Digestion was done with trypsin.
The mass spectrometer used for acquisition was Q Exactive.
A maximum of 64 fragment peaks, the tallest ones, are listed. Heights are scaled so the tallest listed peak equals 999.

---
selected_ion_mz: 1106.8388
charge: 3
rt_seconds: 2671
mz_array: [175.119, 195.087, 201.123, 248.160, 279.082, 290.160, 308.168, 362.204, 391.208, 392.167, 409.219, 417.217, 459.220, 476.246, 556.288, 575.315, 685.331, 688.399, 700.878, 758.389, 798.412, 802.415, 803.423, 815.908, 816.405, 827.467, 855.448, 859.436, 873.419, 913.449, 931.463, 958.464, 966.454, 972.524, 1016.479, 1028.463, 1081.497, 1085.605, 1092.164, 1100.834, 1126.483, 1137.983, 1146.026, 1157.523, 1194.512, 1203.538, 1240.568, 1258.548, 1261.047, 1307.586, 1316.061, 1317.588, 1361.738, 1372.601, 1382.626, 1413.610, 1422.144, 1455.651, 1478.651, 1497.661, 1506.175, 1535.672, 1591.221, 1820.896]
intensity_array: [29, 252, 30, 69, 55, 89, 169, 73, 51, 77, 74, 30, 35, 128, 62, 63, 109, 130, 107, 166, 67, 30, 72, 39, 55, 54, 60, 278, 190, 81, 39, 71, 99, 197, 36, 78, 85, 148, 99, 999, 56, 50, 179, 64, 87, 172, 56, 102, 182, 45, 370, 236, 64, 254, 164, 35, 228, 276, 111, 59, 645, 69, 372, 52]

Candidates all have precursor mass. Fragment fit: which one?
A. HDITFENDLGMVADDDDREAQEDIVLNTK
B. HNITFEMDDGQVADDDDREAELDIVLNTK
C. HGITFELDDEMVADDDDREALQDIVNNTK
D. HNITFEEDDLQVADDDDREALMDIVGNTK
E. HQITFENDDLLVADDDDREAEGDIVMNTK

Option C.

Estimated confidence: confident, 99%
Assigned peaks: 195.087 [b2] | 248.160 [y2] | 290.160 [b3-H2O] | 308.168 [b3] | 362.204 [y3] | 391.208 [b4-H2O] | 409.219 [b4] | 459.220 [y4-NH3] | 476.246 [y4] | 556.288 [b5] | 575.315 [y5] | 685.331 [b6] | 688.399 [y6] | 700.878 [y12++] | 758.389 [y13++] | 798.412 [b7] | 803.423 [y7] | 815.908 [y14++] | 816.405 [y14++ isotope] | 873.419 [y15++] | 913.449 [b8] | 966.454 [y17++] | 1028.463 [b9] | 1081.497 [y19++] | 1100.834 [parent-H2O+++] | 1137.983 [b20++] | 1146.026 [y20++] | 1157.523 [b10] | 1194.512 [b21++] | 1203.538 [y21++] | 1258.548 [b22++] | 1261.047 [y22++] | 1316.061 [b23++] | 1317.588 [y23++] | 1372.601 [b24++] | 1413.610 [b25-NH3++] | 1422.144 [b25++] | 1455.651 [y25++] | 1497.661 [y26-NH3++] | 1506.175 [y26++] | 1591.221 [y28++]